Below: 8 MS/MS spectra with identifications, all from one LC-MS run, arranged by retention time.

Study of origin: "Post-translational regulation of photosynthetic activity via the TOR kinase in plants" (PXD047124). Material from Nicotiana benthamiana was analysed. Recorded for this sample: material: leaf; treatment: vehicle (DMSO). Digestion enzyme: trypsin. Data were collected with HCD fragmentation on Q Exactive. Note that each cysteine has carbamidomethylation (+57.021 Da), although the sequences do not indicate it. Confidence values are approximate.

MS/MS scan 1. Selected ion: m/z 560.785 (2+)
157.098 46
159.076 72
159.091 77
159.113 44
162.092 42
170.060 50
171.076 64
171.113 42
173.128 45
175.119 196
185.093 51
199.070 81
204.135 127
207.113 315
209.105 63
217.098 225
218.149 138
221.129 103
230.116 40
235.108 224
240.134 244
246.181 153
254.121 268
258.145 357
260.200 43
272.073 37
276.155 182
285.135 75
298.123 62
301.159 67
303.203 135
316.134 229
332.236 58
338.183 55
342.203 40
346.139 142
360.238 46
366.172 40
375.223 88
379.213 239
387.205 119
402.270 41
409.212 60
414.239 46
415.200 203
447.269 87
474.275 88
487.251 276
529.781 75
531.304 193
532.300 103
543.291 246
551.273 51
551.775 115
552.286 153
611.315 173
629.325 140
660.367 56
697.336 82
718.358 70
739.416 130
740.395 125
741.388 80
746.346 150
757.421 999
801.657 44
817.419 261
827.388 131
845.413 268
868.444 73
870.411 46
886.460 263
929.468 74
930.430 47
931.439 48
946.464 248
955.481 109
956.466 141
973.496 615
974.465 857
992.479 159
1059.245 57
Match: FSEPREVEK
Reliability: high
Other candidates: none
Fragment matches: {"207.113": "a2", "217.098": "b2-H2O", "235.108": "b2", "258.145": "y2-H2O", "276.155": "y2", "346.139": "b3-H2O", "375.223": "y3", "379.213": "y6²⁺", "487.251": "y8²⁺", "551.775": "precursor-H2O²⁺", "611.315": "PREVE internal", "660.367": "y5", "739.416": "y6-H2O", "740.395": "y6-NH3", "746.346": "b6", "757.421": "y6", "817.419": "a7", "845.413": "b7", "868.444": "y7-H2O", "886.460": "y7", "946.464": "a8", "955.481": "y8-H2O", "973.496": "y8", "974.465": "b8"}

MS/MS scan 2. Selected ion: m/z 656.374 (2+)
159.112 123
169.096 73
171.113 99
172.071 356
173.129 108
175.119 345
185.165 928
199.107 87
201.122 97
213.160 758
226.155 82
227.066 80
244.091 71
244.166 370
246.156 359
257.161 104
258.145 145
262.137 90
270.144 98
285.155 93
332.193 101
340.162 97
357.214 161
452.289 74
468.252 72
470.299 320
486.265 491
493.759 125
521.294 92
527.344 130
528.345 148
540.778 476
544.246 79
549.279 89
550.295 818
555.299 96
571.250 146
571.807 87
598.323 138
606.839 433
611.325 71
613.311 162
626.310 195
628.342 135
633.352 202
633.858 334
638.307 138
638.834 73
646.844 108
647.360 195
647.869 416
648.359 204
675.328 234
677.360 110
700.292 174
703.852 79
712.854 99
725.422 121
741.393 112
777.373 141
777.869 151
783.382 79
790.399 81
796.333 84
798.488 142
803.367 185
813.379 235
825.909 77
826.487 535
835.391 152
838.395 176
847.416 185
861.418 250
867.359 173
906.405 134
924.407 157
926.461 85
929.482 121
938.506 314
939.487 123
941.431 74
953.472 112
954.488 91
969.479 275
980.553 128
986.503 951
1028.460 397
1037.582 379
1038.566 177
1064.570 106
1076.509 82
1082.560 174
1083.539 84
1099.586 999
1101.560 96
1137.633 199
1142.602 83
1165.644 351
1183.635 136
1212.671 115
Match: VLIGGRETPGGQK
Reliability: high
Other candidates: none
Fragment matches: {"171.113": "IG internal", "185.165": "a2", "199.107": "TP internal", "213.160": "b2", "257.161": "y2-H2O", "258.145": "y2-NH3", "285.155": "y6-H2O²⁺", "332.193": "y3", "340.162": "PGGQ internal", "486.265": "y5", "493.759": "y10²⁺", "550.295": "y11²⁺", "598.323": "y12-NH3²⁺", "606.839": "y12²⁺", "798.488": "a8", "826.487": "b8", "929.482": "y9", "969.479": "y10-NH3", "980.553": "b10", "986.503": "y10", "1037.582": "b11", "1082.560": "y11-NH3", "1099.586": "y11", "1137.633": "a12", "1165.644": "b12", "1212.671": "y12"}

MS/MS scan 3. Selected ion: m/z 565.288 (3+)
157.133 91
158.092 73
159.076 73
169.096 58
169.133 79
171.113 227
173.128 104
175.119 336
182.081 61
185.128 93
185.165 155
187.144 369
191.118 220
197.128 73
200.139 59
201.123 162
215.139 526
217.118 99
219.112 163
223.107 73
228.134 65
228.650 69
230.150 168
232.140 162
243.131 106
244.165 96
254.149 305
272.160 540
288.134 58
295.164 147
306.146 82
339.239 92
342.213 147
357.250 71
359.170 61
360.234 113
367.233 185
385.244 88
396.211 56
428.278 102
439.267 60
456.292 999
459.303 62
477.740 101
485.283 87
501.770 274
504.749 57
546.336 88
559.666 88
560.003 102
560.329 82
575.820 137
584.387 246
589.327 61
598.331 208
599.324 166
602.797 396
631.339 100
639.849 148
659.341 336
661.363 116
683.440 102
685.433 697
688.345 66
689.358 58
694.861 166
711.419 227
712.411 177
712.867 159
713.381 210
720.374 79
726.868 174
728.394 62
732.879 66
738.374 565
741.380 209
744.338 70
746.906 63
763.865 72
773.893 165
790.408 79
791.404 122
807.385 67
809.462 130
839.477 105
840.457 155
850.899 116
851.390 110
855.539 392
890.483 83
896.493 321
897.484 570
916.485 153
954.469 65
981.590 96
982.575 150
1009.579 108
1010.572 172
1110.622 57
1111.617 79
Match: FASAISDSGEIRVEGR
Reliability: high
Other candidates: none
Fragment matches: {"158.092": "y1-NH3", "175.119": "y1", "191.118": "a2", "219.112": "b2", "232.140": "y2", "254.149": "SAI-H2O internal", "272.160": "SAI internal", "288.134": "b3-H2O", "306.146": "b3", "359.170": "b4-H2O", "501.770": "y9²⁺", "599.324": "y5-NH3", "602.797": "y11²⁺", "659.341": "y12²⁺", "694.861": "y13²⁺", "711.419": "y6-H2O", "712.411": "y6-NH3", "738.374": "y14²⁺", "773.893": "y15²⁺", "897.484": "y8-H2O"}

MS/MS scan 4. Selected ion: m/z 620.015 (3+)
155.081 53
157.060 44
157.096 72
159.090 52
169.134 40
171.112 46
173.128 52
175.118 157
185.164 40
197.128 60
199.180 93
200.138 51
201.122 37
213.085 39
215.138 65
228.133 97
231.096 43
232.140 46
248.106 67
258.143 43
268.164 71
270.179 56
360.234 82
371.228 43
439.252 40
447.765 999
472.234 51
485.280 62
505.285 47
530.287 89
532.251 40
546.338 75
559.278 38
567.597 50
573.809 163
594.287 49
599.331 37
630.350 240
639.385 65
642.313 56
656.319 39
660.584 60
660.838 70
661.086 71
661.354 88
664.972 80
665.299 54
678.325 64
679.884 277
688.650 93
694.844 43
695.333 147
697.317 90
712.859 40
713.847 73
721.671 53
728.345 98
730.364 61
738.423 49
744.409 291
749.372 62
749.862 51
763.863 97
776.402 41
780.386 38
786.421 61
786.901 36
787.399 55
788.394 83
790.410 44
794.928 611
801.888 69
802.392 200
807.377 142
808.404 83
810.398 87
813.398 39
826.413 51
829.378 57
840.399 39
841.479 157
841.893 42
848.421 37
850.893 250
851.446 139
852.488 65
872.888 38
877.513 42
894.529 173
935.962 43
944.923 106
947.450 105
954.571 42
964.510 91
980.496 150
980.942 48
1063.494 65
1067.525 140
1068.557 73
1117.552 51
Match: GVITEVIHDPGRGAPLAR
Reliability: high
Other candidates: none
Fragment matches: {"157.096": "b2", "175.118": "y1", "270.179": "b3", "371.228": "b4", "439.252": "y9-NH3²⁺", "447.765": "y9²⁺", "530.287": "y15³⁺", "573.809": "y11²⁺", "630.350": "y12²⁺", "679.884": "y13²⁺", "744.409": "y14²⁺", "786.421": "y15-NH3²⁺", "794.928": "y15²⁺", "894.529": "y9", "964.510": "b9"}

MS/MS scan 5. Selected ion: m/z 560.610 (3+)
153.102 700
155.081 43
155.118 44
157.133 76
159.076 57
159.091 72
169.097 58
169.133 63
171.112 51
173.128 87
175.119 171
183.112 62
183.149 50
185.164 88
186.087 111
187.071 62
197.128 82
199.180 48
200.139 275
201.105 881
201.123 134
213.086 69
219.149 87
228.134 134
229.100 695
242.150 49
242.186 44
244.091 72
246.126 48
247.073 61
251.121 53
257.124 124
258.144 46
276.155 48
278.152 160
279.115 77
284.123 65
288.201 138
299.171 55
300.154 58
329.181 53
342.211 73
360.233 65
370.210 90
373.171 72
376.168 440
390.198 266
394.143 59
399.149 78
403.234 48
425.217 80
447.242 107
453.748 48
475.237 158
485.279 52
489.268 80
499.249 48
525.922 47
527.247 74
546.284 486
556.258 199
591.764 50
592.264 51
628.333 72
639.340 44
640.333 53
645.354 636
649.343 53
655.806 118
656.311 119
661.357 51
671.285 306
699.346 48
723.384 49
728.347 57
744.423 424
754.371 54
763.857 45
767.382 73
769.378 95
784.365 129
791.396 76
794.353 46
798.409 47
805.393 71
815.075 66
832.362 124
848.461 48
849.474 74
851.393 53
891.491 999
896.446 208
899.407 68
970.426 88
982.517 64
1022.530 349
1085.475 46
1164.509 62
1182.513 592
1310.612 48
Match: AANIKPDADIDMFMK
Reliability: high
Other candidates: none
Fragment matches: {"257.124": "b3", "278.152": "y2", "342.211": "a4", "370.210": "b4", "425.217": "y3", "475.237": "y12³⁺", "556.258": "y4", "591.764": "y10²⁺", "592.264": "y10²⁺+i", "655.806": "y11²⁺", "656.311": "y11²⁺+i", "671.285": "y5", "769.378": "y13²⁺", "784.365": "y6", "896.446": "b9", "899.407": "y7", "970.426": "y8", "1085.475": "y9", "1164.509": "y10-H2O", "1182.513": "y10", "1310.612": "y11"}

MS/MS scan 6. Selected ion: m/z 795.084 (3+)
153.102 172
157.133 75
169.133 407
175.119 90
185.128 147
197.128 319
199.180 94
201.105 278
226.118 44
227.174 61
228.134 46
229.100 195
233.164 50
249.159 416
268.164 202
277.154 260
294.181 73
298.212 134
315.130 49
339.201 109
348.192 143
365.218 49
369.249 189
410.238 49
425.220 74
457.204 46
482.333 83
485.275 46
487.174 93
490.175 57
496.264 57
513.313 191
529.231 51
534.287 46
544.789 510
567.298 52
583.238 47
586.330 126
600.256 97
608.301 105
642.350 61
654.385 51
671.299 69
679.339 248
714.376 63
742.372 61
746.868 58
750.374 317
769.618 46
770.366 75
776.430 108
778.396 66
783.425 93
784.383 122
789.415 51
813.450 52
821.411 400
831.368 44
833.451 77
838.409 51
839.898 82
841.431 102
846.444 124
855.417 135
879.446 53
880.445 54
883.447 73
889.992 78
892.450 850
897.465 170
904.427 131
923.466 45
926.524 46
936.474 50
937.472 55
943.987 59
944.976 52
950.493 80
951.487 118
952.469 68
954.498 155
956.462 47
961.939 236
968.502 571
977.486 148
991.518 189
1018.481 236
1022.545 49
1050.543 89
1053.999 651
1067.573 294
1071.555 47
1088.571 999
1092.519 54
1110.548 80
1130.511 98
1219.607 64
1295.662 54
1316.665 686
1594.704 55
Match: LALALGDENAVPMPVAAAANEAFK
Reliability: high
Other candidates: none
Fragment matches: {"157.133": "a2", "169.133": "VP-CO internal", "185.128": "b2", "197.128": "VP internal", "201.105": "PM-CO internal", "229.100": "PM internal", "268.164": "AVP internal", "277.154": "y2-NH3", "294.181": "y2", "298.212": "b3", "315.130": "ENA internal", "339.201": "PVAA internal", "348.192": "y3-NH3", "365.218": "y3", "369.249": "b4", "410.238": "PVAAA internal", "425.220": "VPMP internal", "482.333": "b5", "496.264": "y10²⁺", "544.789": "y11²⁺", "567.298": "PMPVAA internal", "608.301": "y5", "654.385": "b7", "679.339": "y6", "750.374": "y7", "783.425": "b8", "821.411": "y8", "880.445": "b9-NH3", "892.450": "y9", "897.465": "b9", "950.493": "b10-H2O", "968.502": "b10", "991.518": "y10", "1050.543": "b11-NH3", "1067.573": "b11", "1088.571": "y11", "1219.607": "y12", "1295.662": "b13", "1316.665": "y13"}

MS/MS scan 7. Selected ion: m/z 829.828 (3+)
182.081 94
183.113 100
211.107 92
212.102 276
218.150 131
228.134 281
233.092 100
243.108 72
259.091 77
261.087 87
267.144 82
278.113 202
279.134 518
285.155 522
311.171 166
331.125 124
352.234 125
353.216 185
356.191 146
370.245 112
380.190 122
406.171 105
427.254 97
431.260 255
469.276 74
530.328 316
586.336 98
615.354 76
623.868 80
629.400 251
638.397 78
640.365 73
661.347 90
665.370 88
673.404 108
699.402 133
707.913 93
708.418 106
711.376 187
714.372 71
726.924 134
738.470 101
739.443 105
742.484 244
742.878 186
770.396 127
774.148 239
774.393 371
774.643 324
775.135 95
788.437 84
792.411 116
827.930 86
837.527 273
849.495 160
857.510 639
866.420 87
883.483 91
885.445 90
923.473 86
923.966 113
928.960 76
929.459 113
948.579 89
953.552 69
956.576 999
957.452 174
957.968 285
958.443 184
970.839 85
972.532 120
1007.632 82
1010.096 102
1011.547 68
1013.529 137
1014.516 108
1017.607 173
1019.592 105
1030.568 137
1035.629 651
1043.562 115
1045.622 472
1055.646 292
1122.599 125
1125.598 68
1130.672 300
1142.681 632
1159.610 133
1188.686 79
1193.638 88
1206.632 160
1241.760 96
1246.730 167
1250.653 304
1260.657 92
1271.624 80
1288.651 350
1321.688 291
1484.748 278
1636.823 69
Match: LNGIALRVPTPNVSVVDLVVNVAK
Reliability: high
Other candidates: none
Fragment matches: {"211.107": "b2-NH3", "212.102": "PN internal", "218.150": "y2", "228.134": "b2", "267.144": "b3-H2O", "285.155": "b3", "311.171": "PNV internal", "356.191": "NGIA internal", "427.254": "VVDL internal", "431.260": "y4", "469.276": "b5", "530.328": "y5", "615.354": "b12-NH3²⁺", "623.868": "b12²⁺", "629.400": "y6", "673.404": "b13²⁺", "707.913": "b14-H2O²⁺", "708.418": "b14-H2O²⁺+i", "726.924": "y14²⁺", "738.470": "b7", "742.484": "y7", "837.527": "b8", "857.510": "y8", "953.552": "y18²⁺", "956.576": "y9", "1007.632": "a10", "1010.096": "y19²⁺", "1017.607": "b10-H2O", "1035.629": "b10", "1045.622": "y20²⁺", "1055.646": "y10", "1130.672": "y22²⁺", "1142.681": "y11", "1241.760": "y12", "1246.730": "b12"}

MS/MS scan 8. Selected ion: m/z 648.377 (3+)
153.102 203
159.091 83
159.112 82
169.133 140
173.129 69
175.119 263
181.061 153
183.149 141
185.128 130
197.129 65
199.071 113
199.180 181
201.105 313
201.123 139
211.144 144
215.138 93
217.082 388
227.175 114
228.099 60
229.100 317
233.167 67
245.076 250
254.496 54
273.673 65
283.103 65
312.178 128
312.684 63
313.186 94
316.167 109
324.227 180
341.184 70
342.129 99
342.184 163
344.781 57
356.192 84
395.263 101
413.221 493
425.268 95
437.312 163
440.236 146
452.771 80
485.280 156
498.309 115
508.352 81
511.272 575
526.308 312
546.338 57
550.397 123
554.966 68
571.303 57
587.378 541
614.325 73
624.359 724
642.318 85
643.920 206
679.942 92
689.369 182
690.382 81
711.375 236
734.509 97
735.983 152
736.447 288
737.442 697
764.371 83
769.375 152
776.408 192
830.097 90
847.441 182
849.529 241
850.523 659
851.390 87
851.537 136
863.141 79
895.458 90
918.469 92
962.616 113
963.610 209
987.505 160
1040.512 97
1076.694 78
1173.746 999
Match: DEPMLAIPLLLLIAQHR
Reliability: high
Other candidates: none
Fragment matches: {"175.119": "y1", "183.149": "IP-CO internal", "185.128": "LA internal", "199.180": "LL-CO internal", "201.105": "PM-CO internal", "211.144": "IP internal", "217.082": "a2", "227.175": "LL internal", "229.100": "PM internal", "245.076": "b2", "312.178": "y2", "312.684": "y5²⁺", "313.186": "IAQ internal", "316.167": "MLA internal", "324.227": "IPL internal", "342.129": "b3", "342.184": "PML internal", "395.263": "LAIP internal", "413.221": "PMLA internal", "437.312": "IPLL internal", "440.236": "y3", "511.272": "y4", "526.308": "PMLAI internal", "550.397": "PLLLL internal", "587.378": "y10²⁺", "624.359": "y5", "643.920": "y11²⁺", "735.983": "y13²⁺", "737.442": "y6", "850.523": "y7", "963.610": "y8", "1076.694": "y9", "1173.746": "y10"}